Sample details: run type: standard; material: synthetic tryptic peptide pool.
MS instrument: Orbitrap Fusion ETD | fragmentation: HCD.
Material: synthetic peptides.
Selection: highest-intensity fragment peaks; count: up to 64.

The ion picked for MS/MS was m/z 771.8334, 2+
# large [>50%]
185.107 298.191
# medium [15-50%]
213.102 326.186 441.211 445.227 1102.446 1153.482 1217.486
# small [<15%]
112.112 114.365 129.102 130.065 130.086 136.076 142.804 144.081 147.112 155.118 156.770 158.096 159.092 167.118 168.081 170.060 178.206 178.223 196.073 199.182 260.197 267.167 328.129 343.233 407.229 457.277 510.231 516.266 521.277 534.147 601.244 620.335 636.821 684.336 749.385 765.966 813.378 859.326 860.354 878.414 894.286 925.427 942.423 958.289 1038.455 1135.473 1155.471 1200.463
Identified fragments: 112.112 a1; 129.102 y1-H2O; 130.086 y1-NH3; 136.076 imm(Y); 147.112 y1; 159.092 imm(W); 260.197 y2; 298.191 a2; 326.186 b2; 343.233 y3-CH4SO; 407.229 y3; 441.211 b3; 457.277 y4-CH4SO; 521.277 y4; 534.147 int. DC(+57.02)EE; 601.244 b4; 620.335 y5-CH4SO; 684.336 y5; 749.385 y6-CH4SO; 813.378 y6; 859.326 b6; 878.414 y7-CH4SO; 942.423 y7; 1038.455 y8-CH4SO; 1102.446 y8; 1153.482 y9-CH4SO; 1200.463 y9-NH3; 1217.486 y9
Interpretation: (+26.02)-IWDC(+57.02)EEYNM(+15.99)IK
Match probability: 0.80